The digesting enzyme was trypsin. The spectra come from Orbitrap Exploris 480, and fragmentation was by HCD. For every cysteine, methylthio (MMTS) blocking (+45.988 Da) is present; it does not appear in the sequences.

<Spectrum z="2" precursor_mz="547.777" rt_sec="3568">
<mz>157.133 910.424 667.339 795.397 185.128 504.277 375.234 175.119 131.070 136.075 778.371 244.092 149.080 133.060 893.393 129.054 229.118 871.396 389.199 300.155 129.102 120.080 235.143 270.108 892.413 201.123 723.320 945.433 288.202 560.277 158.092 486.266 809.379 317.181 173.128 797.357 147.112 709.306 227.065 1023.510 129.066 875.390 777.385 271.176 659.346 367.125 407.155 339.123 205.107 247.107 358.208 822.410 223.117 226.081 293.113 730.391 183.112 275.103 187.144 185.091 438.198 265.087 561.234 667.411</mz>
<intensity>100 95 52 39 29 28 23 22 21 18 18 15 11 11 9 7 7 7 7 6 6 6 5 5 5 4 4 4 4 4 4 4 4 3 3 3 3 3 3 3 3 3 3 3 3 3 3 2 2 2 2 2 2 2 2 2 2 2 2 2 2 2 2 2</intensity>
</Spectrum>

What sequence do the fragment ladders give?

The neutral mass of the precursor (m/z 547.777, 2+) is 1093.539 Da.

The y-ion series, read from the C-terminus, with a start of 19.018 (water plus a proton):
y1 175.119: +156.101 = R
y2 288.202: +113.083 = L/I
y3 375.234: +87.032 = S
y4 504.277: +129.043 = E
y5 667.339: +163.062 = Y
y6 795.397: +128.058 = Q
y7 910.424: +115.027 = D
y8 1023.510: +113.086 = L/I
End of the y ladder to MH+: 71.04 = A

With a proton (1.007) as the starting point, the b ladder from the N-terminus reads:
b2 185.128: +184.121 = a gap that fits A + L/I (order open)
b3 300.155: +115.027 = D

Calculated mass 1093.540 Da; matched peptide ALDQYESLR. Telling L from I takes more than these masses.

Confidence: 0.99
Fragment annotation: 136.075 -> imm(Y); 157.133 -> a2; 158.092 -> y1-NH3; 173.128 -> internal-SL-CO; 175.119 -> y1; 183.112 -> internal-SL-H2O; 185.128 -> b2; 201.123 -> internal-SL; 229.118 -> internal-LD; 244.092 -> internal-DQ; 271.176 -> y2-NH3; 275.103 -> internal-YE-H2O; 288.202 -> y2; 293.113 -> internal-YE; 300.155 -> b3; 358.208 -> y3-NH3; 375.234 -> y3; 389.199 -> y6-H2O 2+; 407.155 -> internal-DQY; 486.266 -> y4-H2O; 504.277 -> y4; 667.339 -> y5; 777.385 -> y6-H2O; 778.371 -> y6-NH3; 795.397 -> y6; 892.413 -> y7-H2O; 893.393 -> y7-NH3; 910.424 -> y7; 1023.510 -> y8